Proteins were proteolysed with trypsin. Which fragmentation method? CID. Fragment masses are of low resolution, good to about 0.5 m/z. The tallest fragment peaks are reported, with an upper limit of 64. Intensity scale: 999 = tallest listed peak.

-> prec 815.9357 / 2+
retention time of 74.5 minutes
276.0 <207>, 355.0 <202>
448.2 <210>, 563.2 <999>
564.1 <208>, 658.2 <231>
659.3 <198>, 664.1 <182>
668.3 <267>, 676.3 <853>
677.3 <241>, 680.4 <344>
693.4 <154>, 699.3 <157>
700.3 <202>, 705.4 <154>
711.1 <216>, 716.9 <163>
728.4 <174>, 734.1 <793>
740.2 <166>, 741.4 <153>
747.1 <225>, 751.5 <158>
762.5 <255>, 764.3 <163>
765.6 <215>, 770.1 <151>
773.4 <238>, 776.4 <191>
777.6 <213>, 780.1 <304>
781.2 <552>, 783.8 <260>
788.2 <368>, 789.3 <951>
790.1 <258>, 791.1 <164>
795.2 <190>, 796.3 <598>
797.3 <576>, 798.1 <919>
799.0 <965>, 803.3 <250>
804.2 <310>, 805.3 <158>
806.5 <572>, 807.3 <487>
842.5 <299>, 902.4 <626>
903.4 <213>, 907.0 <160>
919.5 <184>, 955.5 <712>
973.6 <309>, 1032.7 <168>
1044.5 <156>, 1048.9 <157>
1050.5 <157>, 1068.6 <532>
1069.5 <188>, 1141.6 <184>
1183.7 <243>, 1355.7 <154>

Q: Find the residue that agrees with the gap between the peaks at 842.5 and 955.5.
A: Gap: 113.0 | Match: leucine or isoleucine (L/I) | Residue mass: 113.1

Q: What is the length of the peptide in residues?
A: Peptide length = 16 residues.

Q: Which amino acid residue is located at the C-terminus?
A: Arginine (R)

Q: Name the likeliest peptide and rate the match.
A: GLLSTDAALLLDGDTR
Posterior probability: 99%

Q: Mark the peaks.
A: 276.0 y2, 448.2 y4, 563.2 y5, 676.3 y6, 789.3 y7, 902.4 y8, 973.6 y9, 1044.5 y10, 842.5 b9, 955.5 b10, 1068.6 b11, 1183.7 b12, 1355.7 b14, 658.2 b7 or y6-18, 564.1 y5 isotope, 677.3 y6 isotope, 903.4 y8 isotope, 1069.5 b11 isotope

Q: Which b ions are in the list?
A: b9, b10, b11, b12 and b14.